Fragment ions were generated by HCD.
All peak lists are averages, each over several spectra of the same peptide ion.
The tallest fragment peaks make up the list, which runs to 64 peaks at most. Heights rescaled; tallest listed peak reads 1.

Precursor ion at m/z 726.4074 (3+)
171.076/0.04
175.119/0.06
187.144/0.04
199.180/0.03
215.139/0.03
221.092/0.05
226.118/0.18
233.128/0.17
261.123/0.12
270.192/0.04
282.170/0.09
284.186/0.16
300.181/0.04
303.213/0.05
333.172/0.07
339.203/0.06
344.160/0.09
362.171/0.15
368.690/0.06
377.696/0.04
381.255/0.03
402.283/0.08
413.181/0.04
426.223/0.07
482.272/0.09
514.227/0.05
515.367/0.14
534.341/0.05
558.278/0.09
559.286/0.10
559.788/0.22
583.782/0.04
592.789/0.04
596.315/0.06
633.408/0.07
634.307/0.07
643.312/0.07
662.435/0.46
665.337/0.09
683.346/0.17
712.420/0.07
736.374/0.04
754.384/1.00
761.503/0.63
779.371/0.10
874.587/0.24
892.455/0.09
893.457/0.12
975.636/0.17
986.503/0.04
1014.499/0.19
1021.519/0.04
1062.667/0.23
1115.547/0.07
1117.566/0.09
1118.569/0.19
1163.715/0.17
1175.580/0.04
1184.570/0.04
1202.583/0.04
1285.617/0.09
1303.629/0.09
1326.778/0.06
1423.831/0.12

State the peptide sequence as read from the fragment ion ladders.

The precursor, m/z 726.4074 with charge state 3+, has neutral mass 2176.200 Da.

The y ions, taken from the C-terminus, build up from water plus a proton (19.018):
y2 303.213: +284.195 = tentatively K + R, order unknown
y3 402.283: +99.070 = V
y4 515.367: +113.084 = L/I
y5 662.435: +147.068 = F
y6 761.503: +99.068 = V
y7 874.587: +113.084 = L/I
y8 975.636: +101.049 = T
y9 1062.667: +87.031 = S
y10 1163.715: +101.048 = T
y11 1326.778: +163.063 = Y
y12 1423.831: +97.053 = P
Delta (MH+ - last y): 753.38 = a gap (residues unknown)

The b series is read from the N-terminus and starts from a proton (1.007):
b2 270.192: +269.185 = tentatively L/I + R, order unknown
b4 482.272: +212.080 = tentatively D + P, order unknown
b5 596.315: +114.043 = N
b6 683.346: +87.031 = S
b7 754.384: +71.038 = A
b9 1014.499: +260.115 = tentatively L/I + M(+15.99), or P + Y, order unknown
b10 1115.547: +101.048 = T
b11 1202.583: +87.036 = S
b12 1303.629: +101.046 = T

The steps fix [269.185][212.080]NSAPYTSTLVFLV[284.195], where a mass stands for residues that they leave open. Each L may be isoleucine.

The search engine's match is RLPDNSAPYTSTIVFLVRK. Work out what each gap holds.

Gap 269.185 -> RL (269.185)
Gap 212.080 -> PD (212.080)
Gap 284.195 -> RK (284.196)
Calculated mass 2176.200 Da; observed 2176.200 Da.

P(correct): 99%
Peak annotations: b3-18(2+) (175.119); internal TI-28 (187.144); internal TI (215.139); b4-17(2+) (233.128); internal PY (261.123); b2 (270.192); y2 (303.213); b6-18(2+) (333.172); internal PYT-18 (344.160); internal PYT (362.171); b7-18(2+) (368.690); b7(2+) (377.696); y6(2+) (381.255); y3 (402.283); b8(2+) (426.223); b4 (482.272); y4 (515.367); b10(2+) (558.278); b11-18(2+) (592.789); b5 (596.315); b12-18(2+) (643.312); y5 (662.435); b6-18 (665.337); b6 (683.346); y12(2+) (712.420); b7-18 (736.374); b7 (754.384); y6 (761.503); y7 (874.587); y8 (975.636); a9 (986.503); b9 (1014.499); y9 (1062.667); b10 (1115.547); y10 (1163.715); b11-18 (1184.570); b11 (1202.583); b12-18 (1285.617); b12 (1303.629); y11 (1326.778); y12 (1423.831)